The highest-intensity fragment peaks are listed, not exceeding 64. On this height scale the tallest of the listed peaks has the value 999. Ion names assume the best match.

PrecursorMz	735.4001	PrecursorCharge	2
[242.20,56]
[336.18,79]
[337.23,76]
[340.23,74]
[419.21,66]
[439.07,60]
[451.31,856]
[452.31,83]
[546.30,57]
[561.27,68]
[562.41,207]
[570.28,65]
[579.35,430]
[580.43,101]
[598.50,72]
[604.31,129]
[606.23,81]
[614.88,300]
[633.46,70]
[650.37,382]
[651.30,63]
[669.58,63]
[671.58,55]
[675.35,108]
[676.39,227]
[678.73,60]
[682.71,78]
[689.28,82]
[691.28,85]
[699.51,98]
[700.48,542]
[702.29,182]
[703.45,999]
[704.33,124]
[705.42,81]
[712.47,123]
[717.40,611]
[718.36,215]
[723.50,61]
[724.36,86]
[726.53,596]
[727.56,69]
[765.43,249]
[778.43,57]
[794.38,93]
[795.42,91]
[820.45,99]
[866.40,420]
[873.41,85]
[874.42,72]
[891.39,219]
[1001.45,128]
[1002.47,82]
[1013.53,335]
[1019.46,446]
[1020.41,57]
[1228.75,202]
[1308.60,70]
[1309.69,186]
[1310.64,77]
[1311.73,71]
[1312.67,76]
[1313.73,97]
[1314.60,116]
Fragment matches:
451.31: y1 +K[TMTpro]
579.35: y2 +Q
650.37: y3 +A
765.43: y4 +D
866.40: y5 +T
1013.53: y6 +F
1228.75: y8 +SQ
614.88: y8(2+)
242.20: b2 +IQ
604.31: b5 +SQF
820.45: b7 +TD
891.39: b8 +A
1019.46: b9 +Q
561.27: y2-18
633.46: y3-17
439.07: b4-18
873.41: b8-18
1001.45: b9-18
562.41: y2-17 or y7-18(2+)
726.53: p-18(2+)
452.31: y1 M+1
580.43: y2 M+1
651.30: y3 M+1
1020.41: b9 M+1
Peptide call: IQSQFTDAQK[TMTpro]
Conf.: 99%
PTMs: a TMTpro tag on K10
Monoisotopic mass: 1468.7846 Da
Backbone bonds with an ion: 7 of 9
Species: Homo sapiens
Observed mass: 1468.786 Da
Order taken from the database: I1-Q2, S3-Q4

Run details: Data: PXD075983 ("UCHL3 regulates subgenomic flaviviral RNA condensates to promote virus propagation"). Sample: Homo sapiens. Conditions of this sample: strain: HEK293; material: streptavidin pulldown of cell lysate; extract: biotinylated proteins (BASU proximity labelling, streptavidin enrichment); mixed conditions: ZIKV sfRNA-BoxB or control RNA motif, Zika virus or mock infection. The enzyme used for digestion was trypsin. The spectra come from Q Exactive HF, and fragmentation was by CID. Fragments were measured at unit resolution, so match them within 0.5 m/z.